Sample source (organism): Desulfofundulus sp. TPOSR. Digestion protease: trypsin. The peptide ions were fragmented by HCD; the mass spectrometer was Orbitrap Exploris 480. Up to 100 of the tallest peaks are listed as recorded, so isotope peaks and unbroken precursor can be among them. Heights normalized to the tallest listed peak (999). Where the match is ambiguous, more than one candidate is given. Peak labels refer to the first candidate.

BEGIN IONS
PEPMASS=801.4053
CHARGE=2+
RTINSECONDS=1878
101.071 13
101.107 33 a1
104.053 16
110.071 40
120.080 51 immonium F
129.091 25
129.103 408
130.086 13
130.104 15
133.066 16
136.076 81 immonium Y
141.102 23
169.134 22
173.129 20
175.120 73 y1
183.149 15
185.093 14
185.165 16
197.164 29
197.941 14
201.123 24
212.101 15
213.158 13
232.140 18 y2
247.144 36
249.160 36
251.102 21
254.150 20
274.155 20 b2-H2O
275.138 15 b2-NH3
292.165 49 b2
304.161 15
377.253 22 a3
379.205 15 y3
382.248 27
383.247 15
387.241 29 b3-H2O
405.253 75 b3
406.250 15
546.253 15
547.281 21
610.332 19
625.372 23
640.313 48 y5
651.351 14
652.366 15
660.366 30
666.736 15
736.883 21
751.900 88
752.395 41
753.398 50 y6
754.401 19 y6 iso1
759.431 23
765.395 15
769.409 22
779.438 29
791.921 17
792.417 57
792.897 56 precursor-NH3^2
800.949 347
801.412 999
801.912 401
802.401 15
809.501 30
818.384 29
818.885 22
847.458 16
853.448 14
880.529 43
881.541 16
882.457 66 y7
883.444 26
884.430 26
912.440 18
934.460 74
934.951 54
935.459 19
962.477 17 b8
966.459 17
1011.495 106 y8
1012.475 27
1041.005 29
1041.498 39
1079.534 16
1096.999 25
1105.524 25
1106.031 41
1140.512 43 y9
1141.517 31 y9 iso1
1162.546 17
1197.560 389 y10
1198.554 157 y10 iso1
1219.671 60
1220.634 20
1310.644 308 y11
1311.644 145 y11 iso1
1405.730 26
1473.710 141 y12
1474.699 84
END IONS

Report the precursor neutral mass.
By the relation M = (m/z − 1.00728) × 2, M is 1600.796 Da.

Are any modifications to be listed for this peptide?
Nope.

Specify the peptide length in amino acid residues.
Number of residues: 13.

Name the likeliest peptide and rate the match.
KYIGEEEINFFGR (prob. 0.99)

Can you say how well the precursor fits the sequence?
Using the theoretical m/z of 801.4016, one obtains an error of +4.7 ppm.

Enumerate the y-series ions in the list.
y1, y2, y3, y5, y6, y7, y8, y9, y10, y11 and y12.